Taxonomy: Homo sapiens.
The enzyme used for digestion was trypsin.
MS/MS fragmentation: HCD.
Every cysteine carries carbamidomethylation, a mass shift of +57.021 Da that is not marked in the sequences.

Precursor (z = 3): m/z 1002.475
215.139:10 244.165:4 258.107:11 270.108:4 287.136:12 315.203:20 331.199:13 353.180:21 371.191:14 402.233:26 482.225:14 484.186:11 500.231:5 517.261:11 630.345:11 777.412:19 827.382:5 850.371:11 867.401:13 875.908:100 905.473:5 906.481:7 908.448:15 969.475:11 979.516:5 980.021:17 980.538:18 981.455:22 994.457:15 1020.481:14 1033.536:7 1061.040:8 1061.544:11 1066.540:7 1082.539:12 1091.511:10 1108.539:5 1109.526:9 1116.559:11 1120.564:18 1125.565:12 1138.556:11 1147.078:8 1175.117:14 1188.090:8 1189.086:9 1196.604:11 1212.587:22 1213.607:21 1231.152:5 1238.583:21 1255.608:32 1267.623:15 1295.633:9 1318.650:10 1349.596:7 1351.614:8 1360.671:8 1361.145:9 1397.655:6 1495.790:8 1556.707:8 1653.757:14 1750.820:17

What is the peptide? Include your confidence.
[+43.0058]-DKENTGVLHAFPPCEFSQQFLDSPAK, 0.98

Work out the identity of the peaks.
  875.908 y15 2+
  1255.608 b11
  402.233 y4
  315.203 y3
  777.412 y7
  1120.564 y10
  1750.820 y15
  1267.623 y11
  1653.757 y14
  1020.481 b9-NH3
  867.401 y15-NH3 2+
  287.136 b2
  630.345 y6
  484.186 internal-PPCE
  517.261 y5
  1091.511 b10-NH3
  1295.633 y23 2+
  1188.090 y21 2+
  1556.707 y13
  1033.536 y9
  827.382 y14 2+
  500.231 y5-NH3
  1108.539 b10
  905.473 y8
  270.108 b2-NH3

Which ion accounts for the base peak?
mz=875.908; ion=y15 2+; description=the last 15 residues (PPCEFSQQFLDSPAK), charge 2+